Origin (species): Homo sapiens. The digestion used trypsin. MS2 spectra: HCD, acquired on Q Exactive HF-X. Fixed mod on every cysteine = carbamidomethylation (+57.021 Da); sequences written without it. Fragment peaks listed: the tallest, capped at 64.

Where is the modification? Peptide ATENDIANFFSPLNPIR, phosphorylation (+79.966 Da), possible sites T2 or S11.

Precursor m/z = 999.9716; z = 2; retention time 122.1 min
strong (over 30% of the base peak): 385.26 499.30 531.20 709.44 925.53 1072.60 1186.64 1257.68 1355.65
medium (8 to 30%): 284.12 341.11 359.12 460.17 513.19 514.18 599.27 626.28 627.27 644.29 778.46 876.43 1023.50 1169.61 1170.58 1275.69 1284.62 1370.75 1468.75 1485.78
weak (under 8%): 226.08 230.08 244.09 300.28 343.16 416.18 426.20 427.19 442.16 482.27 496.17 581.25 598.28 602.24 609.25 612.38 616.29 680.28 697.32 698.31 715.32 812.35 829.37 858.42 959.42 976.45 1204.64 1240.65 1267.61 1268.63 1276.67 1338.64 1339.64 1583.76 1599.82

Localized to S11: ATENDIANFFS[+79.9663]PLNPIR. The assignment to S11 agrees with b5 at 531.20, y10 at 1284.62 and y11 at 1355.65, while the assignment to T2 does not.

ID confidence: 0.99
Fragment annotation: {"internal EN-H2O": 226.08, "internal ND": 230.08, "internal EN": 244.09, "b3-H2O": 284.12, "internal END-H2O": 341.11, "internal NDI": 343.16, "internal END": 359.12, "y3": 385.26, "b4": 416.18, "internal TEND": 460.17, "y4-NH3": 482.27, "y4": 499.30, "b5-H2O": 513.19, "b5-NH3": 514.18, "b5": 531.20, "y5": 612.38, "a6": 616.29, "b6-H2O": 626.28, "b6-NH3": 627.27, "b6": 644.29, "b7-H2O": 697.32, "b7-NH3": 698.31, "y6": 709.44, "b7": 715.32, "y7-H3PO4": 778.46, "b8-NH3": 812.35, "b8": 829.37, "y7-H2O": 858.42, "y7": 876.43, "y8-H3PO4": 925.53, "b9-NH3": 959.42, "b9": 976.45, "y8": 1023.50, "y9-H3PO4": 1072.60, "y9": 1170.58, "y10-H3PO4": 1186.64, "y11-H3PO4": 1257.68, "y10": 1284.62, "y11-NH3": 1338.64, "y11-NH3 isotope": 1339.64, "y11": 1355.65, "y12-H3PO4": 1370.75, "y12": 1468.75, "y13-H3PO4": 1485.78, "y13": 1583.76, "y14-H3PO4": 1599.82}